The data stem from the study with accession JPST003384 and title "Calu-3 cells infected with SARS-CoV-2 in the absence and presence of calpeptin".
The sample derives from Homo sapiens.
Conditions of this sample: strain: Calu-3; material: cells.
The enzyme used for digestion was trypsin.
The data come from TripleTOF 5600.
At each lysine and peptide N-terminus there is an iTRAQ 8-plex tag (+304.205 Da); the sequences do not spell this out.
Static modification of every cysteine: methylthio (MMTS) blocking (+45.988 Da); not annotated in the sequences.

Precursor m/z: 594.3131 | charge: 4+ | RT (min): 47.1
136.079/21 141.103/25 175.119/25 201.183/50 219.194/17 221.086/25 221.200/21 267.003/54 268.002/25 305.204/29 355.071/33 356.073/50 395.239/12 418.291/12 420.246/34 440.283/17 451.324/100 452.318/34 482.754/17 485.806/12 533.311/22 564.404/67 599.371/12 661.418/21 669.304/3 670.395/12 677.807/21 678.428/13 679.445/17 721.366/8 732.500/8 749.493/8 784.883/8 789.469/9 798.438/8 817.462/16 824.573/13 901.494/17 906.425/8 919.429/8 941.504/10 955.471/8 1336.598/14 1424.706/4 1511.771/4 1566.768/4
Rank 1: DIHFM[Oxidation]PCSGLTGANLK (about even, 60%); else DIHFM[Oxidation]PCSGLTGANIK (less likely, 35%)
The I/L forms fit the peaks equally well.
Peaks accounted for for the leading candidate:
  420.246 b(1)+
  451.324 y(1)+
  482.754 b(5)++
  564.404 y(2)+
  670.395 b(3)+
  677.807 b(9)++
  749.493 y(4)+
  784.883 b(11)++
  789.469 a(4)+
  817.462 b(4)+
  1336.598 b(9)-H2O+